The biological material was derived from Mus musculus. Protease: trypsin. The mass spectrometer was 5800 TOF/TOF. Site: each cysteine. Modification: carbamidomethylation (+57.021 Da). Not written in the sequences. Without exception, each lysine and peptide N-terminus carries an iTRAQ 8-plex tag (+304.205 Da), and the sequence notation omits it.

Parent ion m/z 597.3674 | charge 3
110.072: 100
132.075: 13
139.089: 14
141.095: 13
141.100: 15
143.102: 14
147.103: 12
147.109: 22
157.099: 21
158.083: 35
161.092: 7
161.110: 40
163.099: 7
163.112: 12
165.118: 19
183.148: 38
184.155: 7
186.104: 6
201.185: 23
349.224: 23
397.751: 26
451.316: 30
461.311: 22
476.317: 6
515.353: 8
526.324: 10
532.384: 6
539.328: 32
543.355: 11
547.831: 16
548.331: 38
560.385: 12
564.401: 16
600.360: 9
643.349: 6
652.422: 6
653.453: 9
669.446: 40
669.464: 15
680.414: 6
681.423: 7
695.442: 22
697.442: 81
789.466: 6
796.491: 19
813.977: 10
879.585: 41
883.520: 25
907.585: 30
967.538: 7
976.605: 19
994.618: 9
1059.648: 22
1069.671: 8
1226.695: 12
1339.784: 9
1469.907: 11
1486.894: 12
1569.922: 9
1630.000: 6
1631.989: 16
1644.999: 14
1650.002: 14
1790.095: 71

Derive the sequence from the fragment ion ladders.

With m/z 597.3674 and charge 3+, the precursor has a neutral mass of 1789.080 Da.

y ions, from the C-terminus, starting at water plus a proton (19.018):
y1 451.316: +432.298 = K(+304.21)
y2 564.401: +113.085 = L/I
y3 695.442: +131.041 = M
y4 796.491: +101.049 = T
y5 883.520: +87.029 = S
Gap between the last y ion and the whole peptide (MH+): 906.57 = a gap of unknown composition

b series, reading in from the N-terminus, initial value a proton (1.007):
b1 461.311: +460.304 = R with the terminal +304.21
b2 560.385: +99.074 = V
b3 697.442: +137.057 = H
b5 907.585: +210.143 = tentatively L/I + P, order unknown
b6 994.618: +87.033 = S
b8 1226.695: +232.077 = tentatively M + T, order unknown
b9 1339.784: +113.089 = L/I
Spacing between the final b ion and MH+ minus water: 432.29 = K(+304.21)

So far the sequence reads RVH[210.143 Da]STMLK, with masses in place of the unread parts. Any L could be I.

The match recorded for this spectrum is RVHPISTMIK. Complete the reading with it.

PI accounts for the 210.143 gap (calc. 210.137).
Its calculated mass is 1789.086 Da, and the precursor gives 1789.080.

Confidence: 0.99
Ion assignments:
| m/z | ion |
|---|---|
| 110.07 | immonium H |
| 697.44 | b3 |
| 1790.10 | precursor |
| 879.59 | a5 |
| 669.45 | a3 |
| 548.33 | b7++ |
| 539.33 | b7-H2O++ |
| 907.59 | b5 |
| 451.32 | y1 |
| 397.75 | b4++ |
| 883.52 | y5 |
| 349.22 | b3++ |
| 461.31 | b1 |
| 695.44 | y3 |
| 796.49 | y4 |
| 976.61 | b6-H2O |
| 564.40 | y2 |
| 560.39 | b2 |
| 1226.70 | b8 |
| 543.36 | b2-NH3 |
| 1339.78 | b9 |
| 994.62 | b6 |
| 680.41 | b3-NH3 |
| 643.35 | internal PISTMI |
| 532.38 | a2 |